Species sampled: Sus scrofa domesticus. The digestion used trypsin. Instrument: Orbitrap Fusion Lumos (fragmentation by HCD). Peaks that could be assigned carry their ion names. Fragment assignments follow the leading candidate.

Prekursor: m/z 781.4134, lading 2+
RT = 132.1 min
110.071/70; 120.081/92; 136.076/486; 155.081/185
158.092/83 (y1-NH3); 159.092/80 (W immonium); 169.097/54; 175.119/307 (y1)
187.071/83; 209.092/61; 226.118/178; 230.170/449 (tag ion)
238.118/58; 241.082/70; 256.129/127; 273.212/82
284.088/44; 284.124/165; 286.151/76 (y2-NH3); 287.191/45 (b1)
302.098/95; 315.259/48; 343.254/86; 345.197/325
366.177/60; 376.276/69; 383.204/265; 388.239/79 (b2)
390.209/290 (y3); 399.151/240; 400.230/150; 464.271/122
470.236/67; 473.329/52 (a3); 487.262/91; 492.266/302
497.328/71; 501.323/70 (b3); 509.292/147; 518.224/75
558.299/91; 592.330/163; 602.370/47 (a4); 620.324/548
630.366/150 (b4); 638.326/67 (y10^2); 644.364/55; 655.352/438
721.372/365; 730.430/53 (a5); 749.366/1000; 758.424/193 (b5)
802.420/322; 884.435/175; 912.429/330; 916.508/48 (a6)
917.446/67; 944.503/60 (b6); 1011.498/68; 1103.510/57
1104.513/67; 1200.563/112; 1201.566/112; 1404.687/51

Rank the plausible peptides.
#1 (+229.16)-GTLEQWIDSQR	99%
Likely interfering peptide: (+229.16)-DFQEYVEPGEDFPASPQR, 3+, precursor 780.70. Ions: y3 400.23, y4 487.26, b2 492.27, y5 558.30, b3 620.32, y6 655.35, b4 749.37, y7 802.42, b5 912.43, y8 917.45, b6 1011.50, y10 1103.51, y11 1200.56